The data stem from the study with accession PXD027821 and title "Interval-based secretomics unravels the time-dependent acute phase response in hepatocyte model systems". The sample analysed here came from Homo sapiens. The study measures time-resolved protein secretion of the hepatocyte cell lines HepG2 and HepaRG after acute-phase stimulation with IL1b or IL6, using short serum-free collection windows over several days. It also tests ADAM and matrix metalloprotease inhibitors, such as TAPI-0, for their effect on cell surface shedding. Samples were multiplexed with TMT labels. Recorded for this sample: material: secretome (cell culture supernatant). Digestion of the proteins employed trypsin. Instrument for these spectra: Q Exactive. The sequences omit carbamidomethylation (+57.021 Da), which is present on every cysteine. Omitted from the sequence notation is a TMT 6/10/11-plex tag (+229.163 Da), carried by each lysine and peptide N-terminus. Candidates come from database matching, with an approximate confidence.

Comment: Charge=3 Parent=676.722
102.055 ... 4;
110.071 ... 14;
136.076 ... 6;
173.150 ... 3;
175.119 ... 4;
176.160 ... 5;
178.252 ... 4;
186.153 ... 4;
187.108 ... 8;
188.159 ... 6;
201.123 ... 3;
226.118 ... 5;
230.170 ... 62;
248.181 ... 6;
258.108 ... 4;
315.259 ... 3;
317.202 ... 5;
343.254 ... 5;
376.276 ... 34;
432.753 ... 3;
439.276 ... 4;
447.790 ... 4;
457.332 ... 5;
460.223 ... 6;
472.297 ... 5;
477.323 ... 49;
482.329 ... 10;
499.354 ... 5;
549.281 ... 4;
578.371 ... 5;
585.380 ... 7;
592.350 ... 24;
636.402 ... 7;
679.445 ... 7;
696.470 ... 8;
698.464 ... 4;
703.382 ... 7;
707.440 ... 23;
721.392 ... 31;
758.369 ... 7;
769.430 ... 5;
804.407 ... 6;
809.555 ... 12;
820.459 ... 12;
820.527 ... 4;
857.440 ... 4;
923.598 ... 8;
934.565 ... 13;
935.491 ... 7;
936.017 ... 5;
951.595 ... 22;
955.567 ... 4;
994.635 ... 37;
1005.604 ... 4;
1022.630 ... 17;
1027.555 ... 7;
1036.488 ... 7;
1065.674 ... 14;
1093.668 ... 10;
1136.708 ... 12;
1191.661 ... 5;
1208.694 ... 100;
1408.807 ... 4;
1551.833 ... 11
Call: LRPGALGGAADVEDTK
Assignment confidence: 0.99
Also possible: n/a
Mods: only the fixed ones
Molecular formula: C82[13C]8H152N22[15N]2O28
Share of listed intensity explained: 74%
Cleavages seen: 11 of 15
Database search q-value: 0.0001
Peak assignments: 376.28 (y1), 477.32 (y2), 592.35 (y3), 721.39 (y4), 820.46 (y5), 935.49 (y6), 343.25 (b1), 499.35 (b2), 447.79 (b7²⁺), 951.60 (b8), 1022.63 (b9), 1093.67 (b10), 1208.69 (b11), 1551.83 (b14), 703.38 (y4-H2O), 482.33 (b2-NH3), 636.40 (b4-NH3), 707.44 (b5-NH3), 820.53 (b6-NH3), 439.28 (b7-NH3²⁺), 934.57 (b8-NH3), 1005.60 (b9-NH3), 1191.66 (b11-NH3), 315.26 (a1), 923.60 (a8), 994.64 (a9), 1065.67 (a10), 226.12 (internal PGA), 258.11 (internal AAD), 102.06 (Imm-E), 230.17 (cleaved tag)